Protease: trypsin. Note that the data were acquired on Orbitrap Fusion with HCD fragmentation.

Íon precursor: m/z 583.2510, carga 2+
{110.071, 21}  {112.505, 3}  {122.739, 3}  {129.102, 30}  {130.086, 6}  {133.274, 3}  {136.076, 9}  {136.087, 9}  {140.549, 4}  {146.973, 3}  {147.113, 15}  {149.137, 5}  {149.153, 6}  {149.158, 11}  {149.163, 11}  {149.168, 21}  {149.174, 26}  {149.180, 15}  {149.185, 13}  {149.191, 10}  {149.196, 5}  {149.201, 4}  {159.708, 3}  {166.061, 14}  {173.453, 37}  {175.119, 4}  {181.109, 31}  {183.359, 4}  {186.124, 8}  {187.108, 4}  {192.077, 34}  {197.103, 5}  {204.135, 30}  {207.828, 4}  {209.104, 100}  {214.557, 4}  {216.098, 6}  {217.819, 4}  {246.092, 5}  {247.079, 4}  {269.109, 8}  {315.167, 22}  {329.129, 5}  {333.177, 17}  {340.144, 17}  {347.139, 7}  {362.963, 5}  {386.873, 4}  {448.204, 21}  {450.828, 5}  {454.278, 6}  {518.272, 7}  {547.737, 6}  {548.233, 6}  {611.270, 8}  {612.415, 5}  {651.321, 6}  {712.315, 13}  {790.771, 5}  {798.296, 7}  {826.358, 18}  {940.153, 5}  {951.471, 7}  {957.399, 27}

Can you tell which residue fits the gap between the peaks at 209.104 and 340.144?
gap=131.040; residue=methionine (M); residue mass=131.040

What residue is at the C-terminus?
Lysine [K].

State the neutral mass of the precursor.
It is 1164.487 Da, since (m/z − 1.00728) × 2 gives that value.

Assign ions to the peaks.
110.07 -> immonium H; 129.10 -> y1-H2O; 130.09 -> y1-NH3; 136.08 -> immonium Y; 147.11 -> y1; 181.11 -> a2; 186.12 -> y2-H2O; 187.11 -> y2-NH3; 204.14 -> y2; 209.10 -> b2; 216.10 -> internal NT; 246.09 -> internal MN; 269.11 -> internal HM; 315.17 -> y3-H2O; 329.13 -> internal MNT-H2O; 333.18 -> y3; 340.14 -> b3; 347.14 -> internal MNT; 448.20 -> y4; 547.74 -> y9^2; 548.23 -> y9^2 isotope; 611.27 -> y5; 712.32 -> y6; 826.36 -> y7; 957.40 -> y8

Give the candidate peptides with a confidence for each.
AHMNTYDEGK (99%)

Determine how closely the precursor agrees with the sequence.
Using the theoretical m/z of 583.2508, one obtains an error of +0.4 ppm.

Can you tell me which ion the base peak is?
The annotation at m/z 209.104 is b2, which stands for the first 2 residues (AH), charge 1+.